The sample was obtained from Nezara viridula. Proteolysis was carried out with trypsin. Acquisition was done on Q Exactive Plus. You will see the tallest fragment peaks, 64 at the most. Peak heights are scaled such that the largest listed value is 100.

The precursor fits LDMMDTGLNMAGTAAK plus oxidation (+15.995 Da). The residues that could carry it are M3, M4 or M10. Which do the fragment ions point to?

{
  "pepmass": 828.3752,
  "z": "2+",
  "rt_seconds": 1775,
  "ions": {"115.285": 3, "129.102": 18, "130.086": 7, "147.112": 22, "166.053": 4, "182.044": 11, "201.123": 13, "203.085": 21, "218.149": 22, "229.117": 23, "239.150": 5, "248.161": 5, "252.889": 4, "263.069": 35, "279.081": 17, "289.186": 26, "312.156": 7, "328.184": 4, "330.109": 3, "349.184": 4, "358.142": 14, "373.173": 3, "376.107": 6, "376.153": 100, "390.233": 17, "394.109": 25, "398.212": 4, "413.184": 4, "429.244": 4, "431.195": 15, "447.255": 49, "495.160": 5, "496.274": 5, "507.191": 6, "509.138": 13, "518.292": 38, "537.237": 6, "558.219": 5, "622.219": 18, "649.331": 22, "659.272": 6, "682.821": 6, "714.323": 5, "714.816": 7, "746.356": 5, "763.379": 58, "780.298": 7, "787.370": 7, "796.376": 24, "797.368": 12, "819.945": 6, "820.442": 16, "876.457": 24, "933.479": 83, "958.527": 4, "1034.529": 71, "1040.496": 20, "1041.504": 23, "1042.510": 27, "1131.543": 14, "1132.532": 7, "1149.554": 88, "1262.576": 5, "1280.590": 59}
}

Result: site M3, LDM[+15.9949]MDTGLNMAGTAAK. The site that agrees with b3 at 376.153 and y13 at 1280.590 is M3 and not M4. On the basis of b3 at 376.153, y10 at 933.479 and y12 at 1149.554, the site that fits is M3, not M10.

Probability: 99%
Explained peaks:
* 129.102 = y1-H2O
* 130.086 = y1-NH3
* 147.112 = y1
* 201.123 = a2
* 203.085 = int. MA
* 218.149 = y2
* 229.117 = b2
* 263.069 = int. DM[+15.9949]
* 279.081 = int. M[+15.9949]M
* 289.186 = y3
* 312.156 = b3-CH4SO
* 358.142 = b3-H2O
* 376.153 = b3
* 390.233 = y4
* 394.109 = int. DM[+15.9949]M
* 429.244 = y5-H2O
* 447.255 = y5
* 507.191 = b4
* 509.138 = int. DM[+15.9949]MD
* 518.292 = y6
* 558.219 = b5-CH4SO
* 622.219 = b5
* 649.331 = y7
* 659.272 = b6-CH4SO
* 714.323 = y14++
* 763.379 = y8
* 796.376 = prec-CH4SO++
* 876.457 = y9
* 933.479 = y10
* 1034.529 = y11
* 1131.543 = y12-H2O
* 1132.532 = y12-NH3
* 1149.554 = y12
* 1262.576 = y13-H2O
* 1280.590 = y13